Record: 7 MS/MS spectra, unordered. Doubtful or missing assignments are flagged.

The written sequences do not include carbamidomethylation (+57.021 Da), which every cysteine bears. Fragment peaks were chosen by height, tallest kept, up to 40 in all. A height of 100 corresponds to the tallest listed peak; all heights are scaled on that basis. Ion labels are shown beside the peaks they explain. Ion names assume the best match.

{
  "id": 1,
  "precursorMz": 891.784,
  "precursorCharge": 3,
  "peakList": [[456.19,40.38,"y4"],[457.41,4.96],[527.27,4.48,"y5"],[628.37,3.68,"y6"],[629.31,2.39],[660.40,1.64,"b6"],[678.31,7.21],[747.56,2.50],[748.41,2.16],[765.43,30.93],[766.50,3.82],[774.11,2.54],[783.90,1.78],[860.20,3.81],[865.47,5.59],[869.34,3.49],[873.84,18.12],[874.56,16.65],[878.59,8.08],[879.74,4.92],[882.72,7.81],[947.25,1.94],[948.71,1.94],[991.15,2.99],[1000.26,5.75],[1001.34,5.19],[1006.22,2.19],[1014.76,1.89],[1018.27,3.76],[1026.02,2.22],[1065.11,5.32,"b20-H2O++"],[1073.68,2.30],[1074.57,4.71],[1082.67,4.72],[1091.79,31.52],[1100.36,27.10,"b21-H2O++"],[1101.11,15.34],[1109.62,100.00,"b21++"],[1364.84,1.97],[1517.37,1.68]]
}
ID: PAHLLQDDISSSYTTTTTITAPPSR
Probability correct: 90%
Modified residues: none; Calculated monoisotopic mass: 2672.3293 Da; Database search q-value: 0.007; Precursor neutral mass: 2672.330 Da

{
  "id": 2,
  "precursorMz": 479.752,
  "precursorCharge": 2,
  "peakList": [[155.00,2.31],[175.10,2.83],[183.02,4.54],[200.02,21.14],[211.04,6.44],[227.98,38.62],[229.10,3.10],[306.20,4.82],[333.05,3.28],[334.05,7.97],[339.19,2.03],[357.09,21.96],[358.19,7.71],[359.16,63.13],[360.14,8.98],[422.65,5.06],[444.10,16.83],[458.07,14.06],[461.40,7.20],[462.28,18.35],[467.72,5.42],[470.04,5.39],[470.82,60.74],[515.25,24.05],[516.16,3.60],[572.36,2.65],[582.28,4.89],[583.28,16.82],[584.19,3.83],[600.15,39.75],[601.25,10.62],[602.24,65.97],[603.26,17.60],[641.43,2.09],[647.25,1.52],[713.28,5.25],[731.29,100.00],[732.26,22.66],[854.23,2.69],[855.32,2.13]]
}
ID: no reliable match
Precursor neutral mass: 957.489 Da

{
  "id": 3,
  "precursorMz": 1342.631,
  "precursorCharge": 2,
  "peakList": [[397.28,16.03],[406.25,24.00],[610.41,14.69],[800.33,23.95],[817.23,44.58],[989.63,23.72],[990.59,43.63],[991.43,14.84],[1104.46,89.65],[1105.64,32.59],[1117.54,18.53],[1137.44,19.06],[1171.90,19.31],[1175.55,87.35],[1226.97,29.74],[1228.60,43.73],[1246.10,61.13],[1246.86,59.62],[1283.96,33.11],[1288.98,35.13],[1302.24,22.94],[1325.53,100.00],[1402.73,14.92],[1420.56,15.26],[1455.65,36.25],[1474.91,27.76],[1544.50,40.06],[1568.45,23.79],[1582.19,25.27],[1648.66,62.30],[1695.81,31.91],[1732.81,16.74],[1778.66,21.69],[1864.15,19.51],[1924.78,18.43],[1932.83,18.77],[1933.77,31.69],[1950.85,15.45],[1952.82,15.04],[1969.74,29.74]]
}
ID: no peptide assigned
Precursor neutral mass: 2683.247 Da

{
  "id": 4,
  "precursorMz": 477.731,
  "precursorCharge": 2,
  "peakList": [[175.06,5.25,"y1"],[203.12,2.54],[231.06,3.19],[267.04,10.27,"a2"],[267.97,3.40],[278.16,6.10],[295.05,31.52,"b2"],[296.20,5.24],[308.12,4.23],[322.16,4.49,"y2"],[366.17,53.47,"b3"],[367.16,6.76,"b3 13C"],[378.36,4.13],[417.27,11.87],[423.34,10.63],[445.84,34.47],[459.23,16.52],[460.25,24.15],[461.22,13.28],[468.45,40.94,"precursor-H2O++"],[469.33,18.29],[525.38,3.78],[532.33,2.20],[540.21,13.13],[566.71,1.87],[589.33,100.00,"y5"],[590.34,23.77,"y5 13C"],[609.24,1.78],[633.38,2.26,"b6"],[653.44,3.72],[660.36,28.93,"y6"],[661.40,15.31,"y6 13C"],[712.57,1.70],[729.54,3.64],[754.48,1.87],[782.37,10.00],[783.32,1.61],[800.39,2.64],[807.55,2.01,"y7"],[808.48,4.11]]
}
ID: M(ox)FAPAVM(ox)R
Probability correct: 75%
Precursor neutral mass: 953.447 Da

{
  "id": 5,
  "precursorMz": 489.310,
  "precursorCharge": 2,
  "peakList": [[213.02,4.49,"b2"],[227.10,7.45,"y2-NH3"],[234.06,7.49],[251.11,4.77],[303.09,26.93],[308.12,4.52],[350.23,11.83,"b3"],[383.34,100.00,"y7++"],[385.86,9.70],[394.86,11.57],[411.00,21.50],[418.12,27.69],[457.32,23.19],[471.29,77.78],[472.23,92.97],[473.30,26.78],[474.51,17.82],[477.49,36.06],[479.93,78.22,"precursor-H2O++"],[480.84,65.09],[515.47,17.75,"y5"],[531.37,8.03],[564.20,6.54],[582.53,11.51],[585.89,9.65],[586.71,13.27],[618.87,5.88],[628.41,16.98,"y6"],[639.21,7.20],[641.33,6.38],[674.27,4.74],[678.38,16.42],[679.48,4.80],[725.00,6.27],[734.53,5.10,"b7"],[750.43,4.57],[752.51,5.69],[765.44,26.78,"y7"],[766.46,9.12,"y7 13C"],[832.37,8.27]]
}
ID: VIHLSLAPK
Probability correct: 55%
Precursor neutral mass: 976.605 Da

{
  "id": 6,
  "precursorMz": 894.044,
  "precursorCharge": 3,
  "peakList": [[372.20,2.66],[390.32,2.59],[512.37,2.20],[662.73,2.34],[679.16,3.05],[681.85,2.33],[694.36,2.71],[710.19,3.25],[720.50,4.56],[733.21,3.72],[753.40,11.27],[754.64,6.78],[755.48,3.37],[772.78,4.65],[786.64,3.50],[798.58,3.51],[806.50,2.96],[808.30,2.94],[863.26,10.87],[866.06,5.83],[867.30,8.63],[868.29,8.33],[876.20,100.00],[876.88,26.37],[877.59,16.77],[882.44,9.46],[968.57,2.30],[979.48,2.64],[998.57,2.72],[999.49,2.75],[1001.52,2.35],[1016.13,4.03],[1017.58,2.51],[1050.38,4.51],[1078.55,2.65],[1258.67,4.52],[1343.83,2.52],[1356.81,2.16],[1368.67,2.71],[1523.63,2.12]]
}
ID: unknown
Precursor neutral mass: 2679.110 Da

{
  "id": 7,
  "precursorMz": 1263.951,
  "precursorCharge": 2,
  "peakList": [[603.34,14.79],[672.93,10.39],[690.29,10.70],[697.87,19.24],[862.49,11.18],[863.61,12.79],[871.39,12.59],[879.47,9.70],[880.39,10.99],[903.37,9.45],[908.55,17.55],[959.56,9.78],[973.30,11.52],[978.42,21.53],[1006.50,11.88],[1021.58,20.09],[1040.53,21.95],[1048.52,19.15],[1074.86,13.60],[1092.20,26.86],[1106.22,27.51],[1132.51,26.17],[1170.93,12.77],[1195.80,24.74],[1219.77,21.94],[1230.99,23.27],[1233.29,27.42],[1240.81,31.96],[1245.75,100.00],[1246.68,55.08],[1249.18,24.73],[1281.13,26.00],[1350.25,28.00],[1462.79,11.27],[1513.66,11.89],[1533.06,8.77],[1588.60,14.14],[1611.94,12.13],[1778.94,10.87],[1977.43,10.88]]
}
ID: not identified
Precursor neutral mass: 2525.887 Da

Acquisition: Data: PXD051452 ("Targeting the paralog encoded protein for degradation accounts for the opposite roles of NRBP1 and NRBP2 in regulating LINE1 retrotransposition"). The sample was obtained from Homo sapiens. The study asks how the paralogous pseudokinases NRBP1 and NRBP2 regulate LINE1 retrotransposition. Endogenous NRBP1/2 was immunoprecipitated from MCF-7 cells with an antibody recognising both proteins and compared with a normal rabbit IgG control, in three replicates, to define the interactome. Peptides were generated by digestion with trypsin. Fragment masses are of low resolution, good to about 0.5 m/z.